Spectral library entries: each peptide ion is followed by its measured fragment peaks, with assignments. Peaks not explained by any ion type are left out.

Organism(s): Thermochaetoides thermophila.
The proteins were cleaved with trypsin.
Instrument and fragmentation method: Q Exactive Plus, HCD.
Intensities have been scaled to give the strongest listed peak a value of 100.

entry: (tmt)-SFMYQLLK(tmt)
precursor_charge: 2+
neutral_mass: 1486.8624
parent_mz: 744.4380
data:
  120.081: 9.7  # imm(F)
  136.075: 11.2  # imm(Y)
  230.170: 100.0  # intact tag
  289.207: 12.6  # a1
  292.129: 5.5  # internal YQ
  317.201: 36.4  # b1
  376.275: 84.2  # y1
  436.275: 15.9  # a2
  446.259: 4.2  # b2-H2O
  464.270: 43.2  # b2
  489.359: 59.7  # y2
  567.314: 13.2  # a3
  595.310: 55.8  # b3
  602.443: 38.8  # y3
  713.477: 7.8  # y4-NH3
  730.383: 11.5  # a4
  730.502: 30.1  # y4
  735.435: 13.1  # prec-H2O 2+
  735.930: 19.5  # prec-NH3 2+
  758.372: 38.1  # b4
  858.437: 13.5  # a5
  886.433: 60.5  # b5
  893.565: 38.1  # y5
  971.521: 7.6  # a6
  999.517: 41.8  # b6
  1024.606: 17.9  # y6
  1112.600: 24.4  # b7
  1171.674: 13.3  # y7
Conf.: near certain